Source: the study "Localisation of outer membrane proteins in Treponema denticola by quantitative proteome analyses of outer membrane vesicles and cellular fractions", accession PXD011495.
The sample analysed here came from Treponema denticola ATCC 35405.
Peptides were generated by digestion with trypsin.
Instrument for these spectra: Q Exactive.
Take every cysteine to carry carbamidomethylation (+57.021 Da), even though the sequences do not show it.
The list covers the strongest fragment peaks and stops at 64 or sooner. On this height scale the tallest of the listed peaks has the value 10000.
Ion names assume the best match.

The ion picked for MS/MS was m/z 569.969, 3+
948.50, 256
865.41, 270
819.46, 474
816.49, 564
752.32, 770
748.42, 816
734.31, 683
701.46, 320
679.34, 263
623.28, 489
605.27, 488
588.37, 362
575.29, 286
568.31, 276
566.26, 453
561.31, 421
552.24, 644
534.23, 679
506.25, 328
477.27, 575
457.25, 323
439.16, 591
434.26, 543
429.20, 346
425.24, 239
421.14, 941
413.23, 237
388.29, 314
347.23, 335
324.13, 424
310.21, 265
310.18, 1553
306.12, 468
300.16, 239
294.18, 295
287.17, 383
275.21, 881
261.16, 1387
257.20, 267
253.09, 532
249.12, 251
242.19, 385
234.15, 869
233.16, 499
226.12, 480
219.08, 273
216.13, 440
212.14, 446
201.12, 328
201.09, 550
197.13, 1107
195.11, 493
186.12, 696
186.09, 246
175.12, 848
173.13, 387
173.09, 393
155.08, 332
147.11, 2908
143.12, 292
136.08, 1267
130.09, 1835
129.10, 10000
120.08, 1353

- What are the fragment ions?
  [(147.11, "y(1)"), (234.15, "y(2)"), (347.23, "y(3)"), (434.26, "y(4)"), (748.42, "y(8)"), (819.46, "y(9)"), (948.50, "y(10)"), (575.29, "b(5)"), (129.10, "y(1)-H2O"), (130.09, "y(1)-NH3"), (216.13, "y(2)-H2O"), (212.14, "b(2)-CH4SO"), (568.31, "b(6)-CH4SO")]

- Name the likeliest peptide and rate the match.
  1. KM(ox)AEVGKEAGGSLSLSK (0.99)